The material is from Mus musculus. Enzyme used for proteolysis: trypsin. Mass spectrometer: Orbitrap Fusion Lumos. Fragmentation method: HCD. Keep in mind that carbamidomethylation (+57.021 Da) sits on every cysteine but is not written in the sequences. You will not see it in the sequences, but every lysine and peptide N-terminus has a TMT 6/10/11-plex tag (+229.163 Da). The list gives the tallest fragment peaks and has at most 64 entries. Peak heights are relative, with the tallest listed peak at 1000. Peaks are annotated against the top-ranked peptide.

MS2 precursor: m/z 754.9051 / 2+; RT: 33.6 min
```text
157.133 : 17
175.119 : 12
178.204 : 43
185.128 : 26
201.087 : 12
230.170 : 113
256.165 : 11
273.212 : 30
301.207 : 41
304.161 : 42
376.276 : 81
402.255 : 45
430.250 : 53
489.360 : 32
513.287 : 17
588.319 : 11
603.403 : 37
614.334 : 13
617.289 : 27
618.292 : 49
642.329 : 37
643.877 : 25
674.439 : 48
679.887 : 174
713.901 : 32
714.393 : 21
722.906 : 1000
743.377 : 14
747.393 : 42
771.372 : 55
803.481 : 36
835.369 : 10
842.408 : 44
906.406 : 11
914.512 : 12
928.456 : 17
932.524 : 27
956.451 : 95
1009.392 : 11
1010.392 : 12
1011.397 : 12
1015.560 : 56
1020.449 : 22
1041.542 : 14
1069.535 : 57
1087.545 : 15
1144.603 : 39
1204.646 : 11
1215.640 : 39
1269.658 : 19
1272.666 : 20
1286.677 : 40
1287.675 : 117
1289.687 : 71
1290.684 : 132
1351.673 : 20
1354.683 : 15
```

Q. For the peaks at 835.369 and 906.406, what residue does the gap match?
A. The residue matching the gap of 71.037 is alanine (A), residue mass 71.037.

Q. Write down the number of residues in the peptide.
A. Residue count: 9.

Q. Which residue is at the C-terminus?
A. Lysine, K.

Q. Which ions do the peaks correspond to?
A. whole tag = 230.170, a1+ = 273.212, b1+ = 301.207, y1+ = 376.276, a2+ = 402.255, b2+ = 430.250, y2+ = 489.360, b3-CH4SO+ = 513.287, y3+ = 603.403, b4-CH4SO+ = 642.329, y4+ = 674.439, precursor-CH4SO++ = 722.906, b5-CH4SO+ = 771.372, y5+ = 803.481, b5+ = 835.369, b6-CH4SO+ = 842.408, b6+ = 906.406, y6-H2O+ = 914.512, y6+ = 932.524, b7-CH4SO+ = 956.451, y7-CH4SO+ = 1015.560, b7+ = 1020.449, b8-CH4SO+ = 1069.535, y8-CH4SO+ = 1144.603

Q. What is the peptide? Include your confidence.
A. AEM[Oxidation]EEANIK
Confidence: 99%

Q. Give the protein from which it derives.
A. Dehydrogenase/reductase SDR family member 7B (Dhrs7b, Q99J47), residues 221 to 229.